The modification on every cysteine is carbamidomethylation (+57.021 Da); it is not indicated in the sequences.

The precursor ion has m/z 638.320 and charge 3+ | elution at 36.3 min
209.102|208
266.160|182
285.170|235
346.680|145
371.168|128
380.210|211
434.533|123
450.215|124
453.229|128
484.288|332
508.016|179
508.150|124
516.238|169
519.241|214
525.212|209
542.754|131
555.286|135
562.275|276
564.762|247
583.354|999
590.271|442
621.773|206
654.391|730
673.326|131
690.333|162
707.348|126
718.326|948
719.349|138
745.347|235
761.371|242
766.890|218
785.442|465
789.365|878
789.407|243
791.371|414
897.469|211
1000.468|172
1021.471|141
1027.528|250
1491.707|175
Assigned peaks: y4 484.288, y5 +V 583.354, y6 +A 654.391, y7 +M 785.442, y9 +NQ 1027.528, b4 519.241, b5 +A 590.271, b6 +Q 718.326, b7 +A 789.365, b9 +PN 1000.468, b10++ +Q 564.762, y2-H2O 266.160, b11-NH3++ 621.773, a5 562.275, a6 690.333, a7 761.371, int(AH) 209.102
Call: FYAHAQAPNQMAVSLHK (0.99)
Molecular formula: C86H129N25O23S; Share of listed intensity explained: 63%; Cleavages seen: 10 of 16; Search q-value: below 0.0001; From protein: Cerebellin 13 (cbln13, A0A8C2GNA8); Residues: 131-147; Neutral mass: 1911.938 Da; Order not shown by the fragments: F1-H4, S14-K17

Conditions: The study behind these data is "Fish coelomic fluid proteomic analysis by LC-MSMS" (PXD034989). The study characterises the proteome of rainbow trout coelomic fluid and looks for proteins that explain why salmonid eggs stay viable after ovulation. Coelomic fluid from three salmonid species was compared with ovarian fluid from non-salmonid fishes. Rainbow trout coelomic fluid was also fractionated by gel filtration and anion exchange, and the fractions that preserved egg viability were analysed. Digested with trypsin. Acquisition was done on timsTOF Pro.